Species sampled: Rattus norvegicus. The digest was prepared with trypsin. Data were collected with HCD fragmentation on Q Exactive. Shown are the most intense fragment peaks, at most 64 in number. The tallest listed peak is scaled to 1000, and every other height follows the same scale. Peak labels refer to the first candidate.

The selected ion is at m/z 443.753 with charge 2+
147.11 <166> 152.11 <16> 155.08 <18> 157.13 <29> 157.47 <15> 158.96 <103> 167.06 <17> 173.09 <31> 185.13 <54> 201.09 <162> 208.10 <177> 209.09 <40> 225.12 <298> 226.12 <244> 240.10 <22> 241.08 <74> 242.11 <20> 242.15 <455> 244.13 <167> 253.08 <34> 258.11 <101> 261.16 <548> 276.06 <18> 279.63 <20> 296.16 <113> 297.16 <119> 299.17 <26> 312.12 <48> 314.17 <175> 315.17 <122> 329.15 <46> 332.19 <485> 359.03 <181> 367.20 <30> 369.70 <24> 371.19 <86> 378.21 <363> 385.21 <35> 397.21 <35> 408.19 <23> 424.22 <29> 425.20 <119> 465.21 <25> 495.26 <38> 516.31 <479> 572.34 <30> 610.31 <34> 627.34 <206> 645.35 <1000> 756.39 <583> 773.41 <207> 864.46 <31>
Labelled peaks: y1 147.11 | int(AL-CO) 157.13 | int(EA-CO) 173.09 | int(AL) 185.13 | int(EA) 201.09 | b2-NH3 225.12 | int(QE-H2O) 240.10 | b2 242.15 | y2-NH3 244.13 | int(QE) 258.11 | y2 261.16 | int(EAL-H2O) 296.16 | int(LAN) 299.17 | int(EAL) 314.17 | y3-NH3 315.17 | int(QEA) 329.15 | y3 332.19 | b3 371.19 | y7-H2O(2+) 378.21 | int(EALA) 385.21 | b4-H2O 424.22 | b4-NH3 425.20 | y5 516.31 | y6-H2O 627.34 | y6 645.35 | y7-NH3 756.39 | y7 773.41
Call: LQEALANK, 99%
Calculated mass: 885.4920 Da
Share of listed intensity explained: 81%
Cleavages seen: 6 of 7
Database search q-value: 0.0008
From protein: Golgin A3 (Golga3, D3ZLD5)
Residues: 1006-1013
Protein's organism: Rattus norvegicus
Neutral mass: 885.491 Da